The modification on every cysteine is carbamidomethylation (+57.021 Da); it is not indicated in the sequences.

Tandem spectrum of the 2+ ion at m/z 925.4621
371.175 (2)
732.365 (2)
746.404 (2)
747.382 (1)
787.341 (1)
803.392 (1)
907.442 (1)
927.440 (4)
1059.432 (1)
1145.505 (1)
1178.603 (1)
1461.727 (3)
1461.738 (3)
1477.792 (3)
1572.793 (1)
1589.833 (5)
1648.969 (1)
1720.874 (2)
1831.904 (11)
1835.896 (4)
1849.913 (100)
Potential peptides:
* EMKPWDAFVGLDNTVK, probability 90%
Modified residues: none; Calculated monoisotopic mass: 1848.9080 Da; Precursor error: +0.9 ppm; Explained intensity: 78%; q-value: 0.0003; Protein: Dynein axonemal heavy chain 17 (Dnah17, Q69Z23); Residues: 1319-1334; Organism: Mus musculus; Observed mass: 1848.910 Da; Order not shown by the fragments: P4-W5, A7-V9, G10-K16
Fragment assignments:
371.175 (2) [b3-18]
732.365 (2) [?]
746.404 (2) [y7]
747.382 (1) [?]
787.341 (1) [b6]
803.392 (1) [?]
907.442 (1) [?]
927.440 (4) [?]
1059.432 (1) [?]
1145.505 (1) [?]
1178.603 (1) [y11]
1461.727 (3) [?]
1461.738 (3) [y13]
1477.792 (3) [?]
1572.793 (1) [y14-17]
1589.833 (5) [y14]
1648.969 (1) [?]
1720.874 (2) [y15]
1831.904 (11) [?]
1835.896 (4) [?]
1849.913 (100) [prec]

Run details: Taxon: Mus musculus. Sample conditions: material: sperm from caudal epididymis; time: 8 weeks old; multiplexed genotypes: Tmem232 knockout and wild type. Protease: trypsin. For these measurements the instrument was timsTOF Pro. The peak lists were processed by MaxQuant, which moves fragments of known charge to their 1+ m/z.